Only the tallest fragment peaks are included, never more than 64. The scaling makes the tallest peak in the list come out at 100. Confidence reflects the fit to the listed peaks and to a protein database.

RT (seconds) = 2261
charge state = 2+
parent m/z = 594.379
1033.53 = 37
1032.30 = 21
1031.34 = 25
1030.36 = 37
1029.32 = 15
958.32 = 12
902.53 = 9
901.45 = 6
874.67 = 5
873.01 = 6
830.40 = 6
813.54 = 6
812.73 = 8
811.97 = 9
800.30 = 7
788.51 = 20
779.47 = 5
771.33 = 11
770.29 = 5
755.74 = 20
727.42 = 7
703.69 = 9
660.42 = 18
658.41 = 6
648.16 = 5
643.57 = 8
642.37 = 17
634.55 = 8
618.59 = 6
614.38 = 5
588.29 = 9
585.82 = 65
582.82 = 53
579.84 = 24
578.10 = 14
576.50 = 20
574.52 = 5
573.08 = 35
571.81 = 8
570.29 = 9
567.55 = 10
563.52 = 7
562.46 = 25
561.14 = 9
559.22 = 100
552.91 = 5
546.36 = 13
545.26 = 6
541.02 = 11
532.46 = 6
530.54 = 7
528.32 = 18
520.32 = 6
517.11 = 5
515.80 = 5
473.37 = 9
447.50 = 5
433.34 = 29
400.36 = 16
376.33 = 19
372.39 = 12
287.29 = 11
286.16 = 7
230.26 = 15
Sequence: (+229.16)-GIQNLGK(+229.16)
Estimated confidence: high
Intensity explained: 28%
Bond coverage: 6 of 6
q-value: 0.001
Protein's organism: Homo sapiens
Ions assigned:
287.29,b1
372.39,a2
376.33,y1
400.36,b2
433.34,y2
528.32,b3
546.36,y3
585.82,prec-H2O++
614.38,a4
642.37,b4
643.57,b4 isotope
660.42,y4
727.42,a5
788.51,y5
901.45,y6

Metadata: The sample originates from Homo sapiens. Digestion protease: trypsin. MS instrument: Orbitrap Fusion | fragmentation: CID. Fragment m/z values are accurate only to about 0.5.